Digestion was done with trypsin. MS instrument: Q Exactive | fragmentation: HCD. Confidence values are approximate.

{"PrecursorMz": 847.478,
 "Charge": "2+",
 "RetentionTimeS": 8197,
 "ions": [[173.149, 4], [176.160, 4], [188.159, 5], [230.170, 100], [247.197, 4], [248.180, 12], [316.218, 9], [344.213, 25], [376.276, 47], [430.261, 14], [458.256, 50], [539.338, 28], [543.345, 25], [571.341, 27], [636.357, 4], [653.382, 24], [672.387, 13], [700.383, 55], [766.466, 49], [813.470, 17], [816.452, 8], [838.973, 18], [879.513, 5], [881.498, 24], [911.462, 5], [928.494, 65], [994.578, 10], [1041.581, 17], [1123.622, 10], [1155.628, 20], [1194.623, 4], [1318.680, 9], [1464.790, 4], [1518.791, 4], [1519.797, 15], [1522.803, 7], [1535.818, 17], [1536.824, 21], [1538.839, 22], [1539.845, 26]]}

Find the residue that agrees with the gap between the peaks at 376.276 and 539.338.
With a residue mass of 163.063, tyrosine (Y) matches the gap of 163.062.

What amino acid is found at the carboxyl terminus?
That is lysine (K).

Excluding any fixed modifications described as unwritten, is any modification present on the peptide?
Yes, the peptide bears a TMT 6/10/11-plex tag on the N-terminus and a TMT 6/10/11-plex tag on K10.

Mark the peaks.
y1+ 376.28 | y2+ 539.34 | y3+ 653.38 | y4+ 766.47 | y5+ 881.50 | y6+ 994.58 | y7+ 1123.62 | b1+ 344.21 | b2+ 458.26 | b3+ 571.34 | b4+ 700.38 | b5+ 813.47 | b6+ 928.49 | b7+ 1041.58 | b8+ 1155.63 | b9+ 1318.68 | y3-NH3+ 636.36 | b6-NH3+ 911.46 | a1+ 316.22 | a2+ 430.26 | a3+ 543.35 | a4+ 672.39 | prec-NH3++ 838.97 | cleaved tag 230.17

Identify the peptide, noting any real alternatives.
1) [TMT6plex]-NNLEIDLNYK[TMT6plex] | 0.99

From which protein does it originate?
Rho-associated protein kinase 1 (ROCK1, Q13464), residues 667 to 676.